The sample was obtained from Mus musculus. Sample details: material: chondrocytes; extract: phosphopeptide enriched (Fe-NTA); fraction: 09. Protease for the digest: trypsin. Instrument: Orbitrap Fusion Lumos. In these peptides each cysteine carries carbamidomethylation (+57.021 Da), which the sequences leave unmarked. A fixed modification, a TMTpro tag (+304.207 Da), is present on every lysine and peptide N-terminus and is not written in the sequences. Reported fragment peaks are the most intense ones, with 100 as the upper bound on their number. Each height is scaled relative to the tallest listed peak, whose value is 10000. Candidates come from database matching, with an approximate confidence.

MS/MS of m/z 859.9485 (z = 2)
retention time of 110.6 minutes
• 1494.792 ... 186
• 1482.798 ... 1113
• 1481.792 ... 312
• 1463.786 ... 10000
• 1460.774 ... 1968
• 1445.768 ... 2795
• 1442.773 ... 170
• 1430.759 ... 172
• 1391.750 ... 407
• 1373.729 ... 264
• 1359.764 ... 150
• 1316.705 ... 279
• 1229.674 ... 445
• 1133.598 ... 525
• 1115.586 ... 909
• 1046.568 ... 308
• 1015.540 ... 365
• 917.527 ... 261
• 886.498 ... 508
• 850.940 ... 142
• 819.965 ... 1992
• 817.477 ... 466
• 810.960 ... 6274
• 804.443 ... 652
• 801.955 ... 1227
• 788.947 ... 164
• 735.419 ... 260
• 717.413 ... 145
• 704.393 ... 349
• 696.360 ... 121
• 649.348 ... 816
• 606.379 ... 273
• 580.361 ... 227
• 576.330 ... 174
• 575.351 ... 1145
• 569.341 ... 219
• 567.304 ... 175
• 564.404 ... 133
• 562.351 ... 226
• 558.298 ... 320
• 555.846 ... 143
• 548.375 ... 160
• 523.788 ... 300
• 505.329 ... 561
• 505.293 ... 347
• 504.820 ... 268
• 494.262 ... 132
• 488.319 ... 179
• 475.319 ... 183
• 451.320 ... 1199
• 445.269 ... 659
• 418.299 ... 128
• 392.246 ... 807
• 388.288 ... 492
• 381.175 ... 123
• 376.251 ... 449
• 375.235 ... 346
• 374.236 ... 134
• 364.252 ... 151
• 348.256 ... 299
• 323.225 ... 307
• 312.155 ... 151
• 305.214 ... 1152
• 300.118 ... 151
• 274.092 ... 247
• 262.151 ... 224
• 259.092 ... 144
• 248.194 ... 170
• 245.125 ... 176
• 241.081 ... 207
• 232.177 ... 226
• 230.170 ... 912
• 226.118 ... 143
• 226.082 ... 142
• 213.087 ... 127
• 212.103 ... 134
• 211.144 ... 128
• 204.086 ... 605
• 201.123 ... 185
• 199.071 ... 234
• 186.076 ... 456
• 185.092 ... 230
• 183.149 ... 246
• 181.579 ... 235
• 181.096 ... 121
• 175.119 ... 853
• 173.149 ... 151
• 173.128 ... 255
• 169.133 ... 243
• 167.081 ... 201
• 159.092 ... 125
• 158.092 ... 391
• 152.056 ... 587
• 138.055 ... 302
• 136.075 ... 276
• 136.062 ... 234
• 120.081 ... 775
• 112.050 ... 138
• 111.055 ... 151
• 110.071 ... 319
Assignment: SLTES[Phospho]LESILSR
Confidence: 99%
Modifications: phosphorylation on S5 | Error: +0.0 ppm | Explained intensity: 31% | Protein: TBC1 domain family member 1 (Tbc1d1, Q60949) | Protein positions: 497-508 | Protein's organism: Mus musculus | Neutral mass: 1717.882 Da | Order not shown by the fragments: none
Peak identities:
- 175.119: y1
- 262.151: y2
- 375.235: y3
- 488.319: y4
- 575.351: y5
- 704.393: y6
- 817.477: y7
- 392.246: b1
- 505.329: b2
- 606.379: b3
- 735.419: b4
- 158.092: y1-NH3
- 245.125: y2-NH3
- 886.498: y8-H3PO4
- 1015.540: y9-H3PO4
- 1229.674: y11-H3PO4
- 717.413: b4-H2O
- 804.443: b5-H3PO4
- 917.527: b6-H3PO4
- 1046.568: b7-H3PO4
- 1133.598: b8-H3PO4
- 1359.764: b10-H3PO4
- 364.252: a1
- 810.960: precursor-H3PO4²⁺
- 850.940: precursor-H2O²⁺
- 305.214: intact tag